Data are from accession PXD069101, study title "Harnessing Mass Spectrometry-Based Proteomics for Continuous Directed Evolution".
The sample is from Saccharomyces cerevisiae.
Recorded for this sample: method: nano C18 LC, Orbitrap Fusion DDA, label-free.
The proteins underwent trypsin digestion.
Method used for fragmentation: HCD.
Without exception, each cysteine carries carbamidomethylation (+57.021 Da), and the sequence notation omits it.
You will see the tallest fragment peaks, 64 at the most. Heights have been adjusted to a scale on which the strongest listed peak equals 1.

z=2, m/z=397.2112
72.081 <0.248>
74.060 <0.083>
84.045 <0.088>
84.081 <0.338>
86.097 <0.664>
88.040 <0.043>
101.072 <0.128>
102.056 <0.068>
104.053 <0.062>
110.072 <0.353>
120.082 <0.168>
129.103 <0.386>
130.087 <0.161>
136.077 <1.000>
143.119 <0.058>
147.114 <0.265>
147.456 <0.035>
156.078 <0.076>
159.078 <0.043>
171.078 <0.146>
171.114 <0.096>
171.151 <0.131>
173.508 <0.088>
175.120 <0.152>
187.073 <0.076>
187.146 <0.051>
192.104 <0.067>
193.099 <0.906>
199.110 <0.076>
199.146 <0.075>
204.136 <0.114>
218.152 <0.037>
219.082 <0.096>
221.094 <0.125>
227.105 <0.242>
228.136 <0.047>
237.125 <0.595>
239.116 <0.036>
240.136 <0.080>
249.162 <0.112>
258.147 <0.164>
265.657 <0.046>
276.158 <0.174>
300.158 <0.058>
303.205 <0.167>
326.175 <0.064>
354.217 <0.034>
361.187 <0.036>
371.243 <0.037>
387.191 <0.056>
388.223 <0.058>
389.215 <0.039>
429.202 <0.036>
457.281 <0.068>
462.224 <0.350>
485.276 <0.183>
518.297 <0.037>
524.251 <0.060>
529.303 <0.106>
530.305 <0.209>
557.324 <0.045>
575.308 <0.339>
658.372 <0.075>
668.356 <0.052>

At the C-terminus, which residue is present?
Lysine (K).

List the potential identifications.
TYPEVGK
How sure: probable

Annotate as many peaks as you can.
136.077 imm(Y)
237.125 a2
129.103 y1-H2O
84.081 imm(K-NH3)
147.114 y1
72.081 imm(V)
303.205 y3
130.087 y1-NH3
204.136 y2
529.303 y5
84.045 imm(E-H2O)
74.060 a1
102.056 imm(E)

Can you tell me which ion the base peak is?
m/z 136.077: imm(Y), the immonium ion of tyrosine.

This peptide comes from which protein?
NADPH-dependent alpha-keto amide reductase (YDL124W, Q07551), residues 66 to 72.